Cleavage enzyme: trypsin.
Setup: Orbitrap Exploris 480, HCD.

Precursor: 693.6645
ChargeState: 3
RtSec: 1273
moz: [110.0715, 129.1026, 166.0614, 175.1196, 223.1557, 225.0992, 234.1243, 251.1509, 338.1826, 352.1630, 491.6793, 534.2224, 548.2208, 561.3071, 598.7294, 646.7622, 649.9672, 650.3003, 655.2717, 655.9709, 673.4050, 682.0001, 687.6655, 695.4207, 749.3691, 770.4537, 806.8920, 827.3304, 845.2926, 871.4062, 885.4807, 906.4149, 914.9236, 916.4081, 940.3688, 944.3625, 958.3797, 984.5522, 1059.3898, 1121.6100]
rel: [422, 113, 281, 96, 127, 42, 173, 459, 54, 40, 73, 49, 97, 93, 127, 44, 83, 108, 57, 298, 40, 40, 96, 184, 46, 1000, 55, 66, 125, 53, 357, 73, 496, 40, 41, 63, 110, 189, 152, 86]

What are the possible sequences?
IHSEDMNMHVDPGTGALVR
ID confidence: high
Alternatives: none

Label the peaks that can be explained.
110.0715 imm. H, 175.1196 y1, 223.1557 a2, 225.0992 internal HS, 251.1509 b2, 338.1826 b3, 352.1630 internal HVD, 548.2208 b9++, 561.3071 y11++, 646.7622 b11-NH3++, 655.2717 b11++, 655.9709 y18+++, 673.4050 y7, 687.6655 parent-H2O+++, 749.3691 y14++, 770.4537 y8, 806.8920 y15++, 827.3304 b7, 871.4062 y16++, 885.4807 y9, 906.4149 y17-NH3++, 914.9236 y17++, 940.3688 b8-H2O, 958.3797 b8, 984.5522 y10, 1121.6100 y11